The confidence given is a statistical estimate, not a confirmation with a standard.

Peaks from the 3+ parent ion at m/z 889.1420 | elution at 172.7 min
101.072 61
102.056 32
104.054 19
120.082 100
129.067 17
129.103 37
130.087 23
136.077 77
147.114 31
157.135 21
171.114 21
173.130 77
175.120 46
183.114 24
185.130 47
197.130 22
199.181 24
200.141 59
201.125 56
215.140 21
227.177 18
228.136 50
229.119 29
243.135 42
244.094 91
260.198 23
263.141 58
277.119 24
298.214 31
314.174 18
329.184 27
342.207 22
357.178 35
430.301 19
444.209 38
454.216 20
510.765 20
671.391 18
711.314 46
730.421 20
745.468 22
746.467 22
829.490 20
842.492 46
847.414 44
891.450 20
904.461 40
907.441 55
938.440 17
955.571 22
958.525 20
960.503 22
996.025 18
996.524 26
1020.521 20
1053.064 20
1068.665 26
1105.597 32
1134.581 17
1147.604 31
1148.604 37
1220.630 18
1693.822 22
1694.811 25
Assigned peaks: 147.114: y1, 260.198: y2, 430.301: y4, 730.421: y7, 829.490: y8, 958.525: y9, 1105.597: y10, 228.136: b2, 938.440: b9, 1134.581: b11, 129.103: y1-H2O, 130.087: y1-NH3, 200.141: a2, 314.174: int. LEA, 342.207: int. VLE, 454.216: int. PPMQ, 101.072: imm. Q, 102.056: imm. E, 104.054: imm. M, 120.082: imm. F
Rank 1: NIPPMQAGEPVLEAIFEVDANGILK
Est. probability: 90%
Modified residues: none
Chemical formula: C120H193N29O37S
Matched intensity: 30%
Bond coverage: 10 of 24
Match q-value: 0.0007
Protein: Hsp70 chaperone Ssb (SSB1, Q5A397)
Residues the ladder does not order: N1-I2, P3-E9, P10-V11, L12-I15, D19-N21, G22-I23

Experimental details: Sample organism: Candida albicans. Digestion of the proteins employed trypsin. The mass spectrometer used was LTQ Orbitrap Elite, with HCD as the fragmentation method.